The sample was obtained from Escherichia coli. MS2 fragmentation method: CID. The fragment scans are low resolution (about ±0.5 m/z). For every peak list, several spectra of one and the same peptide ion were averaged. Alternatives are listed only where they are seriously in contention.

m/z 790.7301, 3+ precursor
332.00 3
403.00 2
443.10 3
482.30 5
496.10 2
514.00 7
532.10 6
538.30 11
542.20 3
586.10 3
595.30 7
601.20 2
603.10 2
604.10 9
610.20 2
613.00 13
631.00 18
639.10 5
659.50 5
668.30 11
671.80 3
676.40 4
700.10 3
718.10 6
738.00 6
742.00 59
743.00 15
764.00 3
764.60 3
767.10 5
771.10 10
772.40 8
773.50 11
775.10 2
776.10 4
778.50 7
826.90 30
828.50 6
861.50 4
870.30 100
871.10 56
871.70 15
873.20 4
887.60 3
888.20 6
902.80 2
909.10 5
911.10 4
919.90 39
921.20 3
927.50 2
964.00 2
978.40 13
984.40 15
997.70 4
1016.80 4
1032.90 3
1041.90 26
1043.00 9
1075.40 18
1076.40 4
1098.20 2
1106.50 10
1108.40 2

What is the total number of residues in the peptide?
It contains 22 residues.

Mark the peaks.
403.00 b(4), 514.00 b(5)-H2O, 532.10 b(5), 538.30 y(10)++, 595.30 y(5), 604.10 y(11)++, 613.00 b(6)-H2O, 631.00 b(6), 668.30 y(12)++, 700.10 b(7)-H2O, 718.10 b(7), 742.00 y(13)++, 771.10 b(8)-H2O, 826.90 y(15)++, 870.30 y(16)++, 888.20 b(9), 919.90 y(17)++, 978.40 y(9), 984.40 y(18)++, 1041.90 y(19)++, 1075.40 y(10), 1076.40 y(10) iso1, 1106.50 y(20)++

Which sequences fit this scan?
ASEDEVSAVFEMPLAQALHLGR
Confidence in the match: 0.99

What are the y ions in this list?
y5, y9, y10, y11, y12, y13, y15, y16, y17, y18, y19 and y20.

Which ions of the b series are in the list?
b4, b5, b6, b7 and b9.

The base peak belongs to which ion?
m/z 870.30 represents y(16)++, namely the last 16 residues (SAVFEMPLAQALHLGR), charge 2+.